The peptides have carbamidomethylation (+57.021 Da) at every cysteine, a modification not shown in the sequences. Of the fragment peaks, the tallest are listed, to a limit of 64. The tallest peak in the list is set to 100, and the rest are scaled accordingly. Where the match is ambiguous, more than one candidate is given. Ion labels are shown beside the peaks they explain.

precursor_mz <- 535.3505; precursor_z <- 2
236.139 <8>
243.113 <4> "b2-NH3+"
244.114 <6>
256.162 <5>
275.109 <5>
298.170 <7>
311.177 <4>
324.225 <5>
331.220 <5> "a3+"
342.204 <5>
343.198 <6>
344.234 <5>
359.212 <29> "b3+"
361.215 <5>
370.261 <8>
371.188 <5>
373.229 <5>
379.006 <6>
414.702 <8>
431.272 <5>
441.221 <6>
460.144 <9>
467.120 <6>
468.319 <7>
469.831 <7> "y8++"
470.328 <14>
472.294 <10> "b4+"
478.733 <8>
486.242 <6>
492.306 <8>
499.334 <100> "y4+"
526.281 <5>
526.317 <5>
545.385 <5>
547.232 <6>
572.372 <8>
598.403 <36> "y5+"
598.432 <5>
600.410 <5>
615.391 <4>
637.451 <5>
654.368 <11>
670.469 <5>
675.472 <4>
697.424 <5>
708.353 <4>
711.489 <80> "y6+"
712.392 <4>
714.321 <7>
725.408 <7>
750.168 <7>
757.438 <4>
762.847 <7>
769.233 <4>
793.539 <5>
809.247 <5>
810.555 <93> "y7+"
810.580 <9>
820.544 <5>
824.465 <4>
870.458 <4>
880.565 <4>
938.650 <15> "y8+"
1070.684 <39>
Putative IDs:
1. MKVLVPVKR | 99%
Modified residues: none
Molecular formula: C49H92N14O10S
Precursor error: +2.1 ppm
Share of listed intensity explained: 52%
Protein match: Electron transfer flavoprotein subunit beta (CCNA_00764, A0A0H3C4K0)
Neutral mass: 1068.686 Da
Order not fixed by the main ion series: P6-R9

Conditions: The sample under study is from Caulobacter vibrioides NA1000. Conditions of this sample: strain: NA1000; material: whole cells. Digest: trypsin. The peptides were measured on timsTOF Pro.